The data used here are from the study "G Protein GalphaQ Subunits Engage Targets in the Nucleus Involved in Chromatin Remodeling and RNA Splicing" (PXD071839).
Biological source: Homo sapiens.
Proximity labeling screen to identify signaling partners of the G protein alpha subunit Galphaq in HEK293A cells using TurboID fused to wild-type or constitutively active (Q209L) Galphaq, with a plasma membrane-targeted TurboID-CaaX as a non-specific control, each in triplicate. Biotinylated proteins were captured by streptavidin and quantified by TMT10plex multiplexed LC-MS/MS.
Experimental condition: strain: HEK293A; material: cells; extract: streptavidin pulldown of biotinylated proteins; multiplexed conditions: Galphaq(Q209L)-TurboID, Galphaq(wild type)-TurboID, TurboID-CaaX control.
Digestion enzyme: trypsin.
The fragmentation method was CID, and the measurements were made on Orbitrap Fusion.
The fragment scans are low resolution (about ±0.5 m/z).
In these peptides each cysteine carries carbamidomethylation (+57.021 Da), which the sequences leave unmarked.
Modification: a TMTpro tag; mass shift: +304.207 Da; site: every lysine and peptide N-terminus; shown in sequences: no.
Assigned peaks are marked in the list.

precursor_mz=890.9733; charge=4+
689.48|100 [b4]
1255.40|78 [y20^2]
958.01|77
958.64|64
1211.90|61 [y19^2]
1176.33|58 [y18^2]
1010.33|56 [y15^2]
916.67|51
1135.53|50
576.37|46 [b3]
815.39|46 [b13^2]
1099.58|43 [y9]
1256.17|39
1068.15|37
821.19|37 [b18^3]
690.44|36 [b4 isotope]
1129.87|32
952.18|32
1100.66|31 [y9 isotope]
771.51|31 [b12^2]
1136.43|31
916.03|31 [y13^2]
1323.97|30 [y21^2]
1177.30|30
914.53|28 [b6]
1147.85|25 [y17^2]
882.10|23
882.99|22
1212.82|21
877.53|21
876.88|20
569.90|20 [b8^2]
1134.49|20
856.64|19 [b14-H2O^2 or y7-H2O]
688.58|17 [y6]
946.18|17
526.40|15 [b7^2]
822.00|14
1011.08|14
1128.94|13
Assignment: SALIPQHSAGCDSTPTTKPQWSLELAR via the M+1 peak
Reliability: 65%
Alternatives: SALIPQHSAGCDSTPTTKPQ(deam)WSLELAR (15%); something unlisted (20%)
Measured neutral mass: 3559.864 Da (M+1 peak)